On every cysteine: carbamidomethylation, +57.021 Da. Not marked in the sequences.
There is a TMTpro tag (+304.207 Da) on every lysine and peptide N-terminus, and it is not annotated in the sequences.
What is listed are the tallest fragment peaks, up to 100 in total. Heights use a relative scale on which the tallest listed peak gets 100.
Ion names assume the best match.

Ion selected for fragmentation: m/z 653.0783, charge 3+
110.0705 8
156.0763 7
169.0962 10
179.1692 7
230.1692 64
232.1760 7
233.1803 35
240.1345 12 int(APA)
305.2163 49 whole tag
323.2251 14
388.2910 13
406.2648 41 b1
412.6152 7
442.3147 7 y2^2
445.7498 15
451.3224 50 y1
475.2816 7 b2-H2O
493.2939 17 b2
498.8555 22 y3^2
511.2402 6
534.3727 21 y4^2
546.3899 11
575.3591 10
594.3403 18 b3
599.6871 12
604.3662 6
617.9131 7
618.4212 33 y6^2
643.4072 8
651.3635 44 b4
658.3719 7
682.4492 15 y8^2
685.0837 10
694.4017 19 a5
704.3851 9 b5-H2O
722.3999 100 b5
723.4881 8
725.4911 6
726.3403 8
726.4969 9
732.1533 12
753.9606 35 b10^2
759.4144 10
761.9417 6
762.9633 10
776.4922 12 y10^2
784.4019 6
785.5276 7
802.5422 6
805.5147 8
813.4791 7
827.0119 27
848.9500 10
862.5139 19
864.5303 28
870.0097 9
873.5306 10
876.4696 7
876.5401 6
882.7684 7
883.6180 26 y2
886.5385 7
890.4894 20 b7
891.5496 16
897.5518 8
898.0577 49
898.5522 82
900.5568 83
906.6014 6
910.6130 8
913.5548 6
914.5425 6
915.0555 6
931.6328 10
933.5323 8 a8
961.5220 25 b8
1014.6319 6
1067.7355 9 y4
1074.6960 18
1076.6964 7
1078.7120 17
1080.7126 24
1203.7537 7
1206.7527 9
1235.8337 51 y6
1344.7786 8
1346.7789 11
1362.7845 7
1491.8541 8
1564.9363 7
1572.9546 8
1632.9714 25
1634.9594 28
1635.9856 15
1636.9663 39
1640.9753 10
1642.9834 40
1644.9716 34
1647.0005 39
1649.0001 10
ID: TSTGAPAAIKK, 99%
Elemental formula: C69[13C]21H156N16[15N]6O24
Calculated mass: 1956.2189 Da
Precursor mass error: -3.0 ppm
Intensity explained: 36%
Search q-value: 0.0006
Taxon: Homo sapiens
Measured neutral mass: 1956.213 Da

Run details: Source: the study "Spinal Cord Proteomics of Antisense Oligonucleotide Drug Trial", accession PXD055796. Sample: Homo sapiens. Conditions of this sample: run type: fraction series; material: spinal cord tissue; extract: high-pH reversed-phase peptide fraction; fraction: 25. Protein digestion was performed with trypsin. The fragmentation method was HCD, and the measurements were made on Orbitrap Astral.